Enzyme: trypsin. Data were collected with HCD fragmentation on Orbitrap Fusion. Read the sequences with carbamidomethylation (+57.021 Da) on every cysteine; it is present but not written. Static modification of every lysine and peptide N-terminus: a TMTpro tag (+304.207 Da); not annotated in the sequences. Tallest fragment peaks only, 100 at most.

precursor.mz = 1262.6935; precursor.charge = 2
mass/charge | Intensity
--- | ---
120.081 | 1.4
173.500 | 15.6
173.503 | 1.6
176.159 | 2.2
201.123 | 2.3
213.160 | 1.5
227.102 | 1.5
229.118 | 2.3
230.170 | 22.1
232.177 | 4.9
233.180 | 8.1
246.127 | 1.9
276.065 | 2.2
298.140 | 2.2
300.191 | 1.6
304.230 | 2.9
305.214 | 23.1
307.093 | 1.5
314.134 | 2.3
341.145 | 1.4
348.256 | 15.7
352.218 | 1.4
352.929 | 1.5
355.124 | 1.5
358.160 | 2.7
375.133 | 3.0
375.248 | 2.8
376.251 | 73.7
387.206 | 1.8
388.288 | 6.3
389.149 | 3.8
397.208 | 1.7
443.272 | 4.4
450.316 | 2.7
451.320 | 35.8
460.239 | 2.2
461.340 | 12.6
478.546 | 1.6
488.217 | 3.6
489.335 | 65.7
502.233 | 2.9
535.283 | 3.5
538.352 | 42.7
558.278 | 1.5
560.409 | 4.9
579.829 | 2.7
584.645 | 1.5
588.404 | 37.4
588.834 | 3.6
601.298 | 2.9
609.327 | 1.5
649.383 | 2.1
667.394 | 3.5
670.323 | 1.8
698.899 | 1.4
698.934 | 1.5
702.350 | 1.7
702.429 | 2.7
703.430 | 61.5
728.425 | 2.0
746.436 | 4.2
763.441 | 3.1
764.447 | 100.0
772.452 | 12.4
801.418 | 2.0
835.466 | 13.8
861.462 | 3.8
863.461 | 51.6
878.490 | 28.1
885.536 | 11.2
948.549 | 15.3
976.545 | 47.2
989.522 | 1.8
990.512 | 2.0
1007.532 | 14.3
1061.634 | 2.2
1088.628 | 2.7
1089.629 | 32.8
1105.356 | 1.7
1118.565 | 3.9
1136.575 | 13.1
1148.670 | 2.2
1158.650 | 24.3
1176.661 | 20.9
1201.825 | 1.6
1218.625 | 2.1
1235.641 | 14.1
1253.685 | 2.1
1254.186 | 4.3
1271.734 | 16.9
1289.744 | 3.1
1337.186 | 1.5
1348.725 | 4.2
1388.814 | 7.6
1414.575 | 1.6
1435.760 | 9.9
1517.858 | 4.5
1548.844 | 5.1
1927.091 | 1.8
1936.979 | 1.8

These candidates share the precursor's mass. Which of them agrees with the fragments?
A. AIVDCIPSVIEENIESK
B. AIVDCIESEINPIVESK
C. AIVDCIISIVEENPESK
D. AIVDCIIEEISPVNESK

C (AIVDCIISIVEENPESK).

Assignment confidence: near certain, 99%
Assignments: 451.320: y1, 538.352: y2, 667.394: y3, 764.447: y4, 878.490: y5, 1007.532: y6, 1136.575: y7, 1235.641: y8, 1348.725: y9, 1435.760: y10, 1548.844: y11, 1936.979: y14, 376.251: b1, 489.335: b2, 588.404: b3, 703.430: b4, 863.461: b5, 976.545: b6, 1089.629: b7, 1176.661: b8, 1289.744: b9, 1388.814: b10, 1517.858: b11, 649.383: y3-H2O, 746.436: y4-H2O, 861.462: y5-NH3, 989.522: y6-H2O, 990.512: y6-NH3, 1118.565: y7-H2O, 1218.625: y8-NH3, 1158.650: b8-H2O, 1271.734: b9-H2O, 348.256: a1, 461.340: a2, 560.409: a3, 835.466: a5, 948.549: a6, 1061.634: a7, 1148.670: a8, 1253.685: precursor-H2O++, 1254.186: precursor-NH3++, 201.123: int IS, 213.160: int IV, 227.102: int PE, 229.118: int VE, 276.065: int DC, 300.191: int SIV, 314.134: int PES, 341.145: int ENP, 358.160: int VEE, 375.133: int VDC, 387.206: int CII, 389.149: int DCI, 488.217: int IVDC, 502.233: int DCII, 305.214: tag ion